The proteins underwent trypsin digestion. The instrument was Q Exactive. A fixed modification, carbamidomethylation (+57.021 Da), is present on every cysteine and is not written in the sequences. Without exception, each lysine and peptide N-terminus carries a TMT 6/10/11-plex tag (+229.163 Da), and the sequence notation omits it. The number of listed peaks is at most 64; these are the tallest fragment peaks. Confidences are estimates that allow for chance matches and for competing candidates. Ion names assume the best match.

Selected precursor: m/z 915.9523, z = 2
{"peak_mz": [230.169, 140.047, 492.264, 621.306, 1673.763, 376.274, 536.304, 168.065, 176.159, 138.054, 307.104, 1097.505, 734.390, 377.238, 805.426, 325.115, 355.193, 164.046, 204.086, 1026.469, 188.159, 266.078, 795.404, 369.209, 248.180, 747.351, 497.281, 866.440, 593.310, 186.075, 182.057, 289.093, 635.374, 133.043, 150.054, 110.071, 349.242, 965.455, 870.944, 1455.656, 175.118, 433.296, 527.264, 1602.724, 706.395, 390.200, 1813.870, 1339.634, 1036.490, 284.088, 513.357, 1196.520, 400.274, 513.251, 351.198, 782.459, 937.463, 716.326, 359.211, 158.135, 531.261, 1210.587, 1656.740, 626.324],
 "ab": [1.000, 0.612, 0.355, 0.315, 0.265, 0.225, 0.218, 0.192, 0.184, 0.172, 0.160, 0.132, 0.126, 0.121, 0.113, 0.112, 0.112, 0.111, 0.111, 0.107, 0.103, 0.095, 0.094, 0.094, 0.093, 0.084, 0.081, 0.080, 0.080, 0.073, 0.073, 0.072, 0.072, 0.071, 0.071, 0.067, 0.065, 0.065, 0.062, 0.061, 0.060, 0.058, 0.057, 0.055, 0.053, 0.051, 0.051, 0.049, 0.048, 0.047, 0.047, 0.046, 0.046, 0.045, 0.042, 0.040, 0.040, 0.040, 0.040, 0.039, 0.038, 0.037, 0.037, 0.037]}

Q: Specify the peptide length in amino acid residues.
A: The peptide has 11 residues.

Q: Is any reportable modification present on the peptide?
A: Nope.

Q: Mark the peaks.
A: 376.274 [y1 +K]; 536.304 [y2 +C]; 635.374 [y3 +V]; 795.404 [y4 +C]; 866.440 [y5 +A]; 1026.469 [y6 +C]; 1097.505 [y7 +A]; 1210.587 [y8 +I]; 1339.634 [y9 +E]; 377.238 [b1 +F]; 492.264 [b2 +D]; 621.306 [b3 +E]; 734.390 [b4 +I]; 805.426 [b5 +A]; 965.455 [b6 +C]; 1036.490 [b7 +A]; 1196.520 [b8 +C]; 349.242 [a1]; 593.310 [a3]; 706.395 [a4]; 937.463 [a6]; 133.043 [immonium C(cam)]; 230.169 [intact tag]

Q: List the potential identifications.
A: FDEIACACVCK, 99%

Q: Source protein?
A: Uncharacterized protein (NEMVEDRAFT_v1g241536, A7RYC8), residues 274 to 284.

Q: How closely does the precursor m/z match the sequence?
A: With a calculated m/z of 915.9513, the error comes to +1.1 ppm.

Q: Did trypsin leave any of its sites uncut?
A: Missed cleavages: none.

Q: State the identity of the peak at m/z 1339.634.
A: The ion y9 gives the peak at m/z 1339.634; it corresponds to the last 9 residues (EIACACVCK), charge 1+.